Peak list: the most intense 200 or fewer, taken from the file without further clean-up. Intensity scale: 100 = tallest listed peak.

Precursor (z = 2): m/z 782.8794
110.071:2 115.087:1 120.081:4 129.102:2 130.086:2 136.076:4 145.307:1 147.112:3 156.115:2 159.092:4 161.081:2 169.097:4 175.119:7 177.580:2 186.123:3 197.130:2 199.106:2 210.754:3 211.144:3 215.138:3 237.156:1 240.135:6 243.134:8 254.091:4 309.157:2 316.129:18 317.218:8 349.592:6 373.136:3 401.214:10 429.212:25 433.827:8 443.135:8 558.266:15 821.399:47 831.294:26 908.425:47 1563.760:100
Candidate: [Formyl]-TWIEVSGSSASDVAK, 85%
Modifications: formylation on the N-terminus
Precursor mass error: +1.6 ppm
Matched intensity: 44%
Backbone bonds with an ion: 6 of 14
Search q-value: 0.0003
Order taken from the database: T1-W2, E4-V5, G7-D12, V13-A14
Annotation:
ion	m/z
y1	147.112
y3	317.218
y9	821.399
y10	908.425
b2	316.129
b3	429.212
y1-H2O	129.102
y1-NH3	130.086
a3	401.214
IE-CO internal	215.138
IE internal	243.134
imm. W	159.092

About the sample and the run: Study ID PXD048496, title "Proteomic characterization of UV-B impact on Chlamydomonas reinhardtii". organism=Chlamydomonas reinhardtii. The sample: material: cells, membrane-enriched pellet; treatment: UV-B; time: 16 h; medium: High Salt Medium. The digest was prepared with trypsin. The spectra were recorded on Q Exactive HF.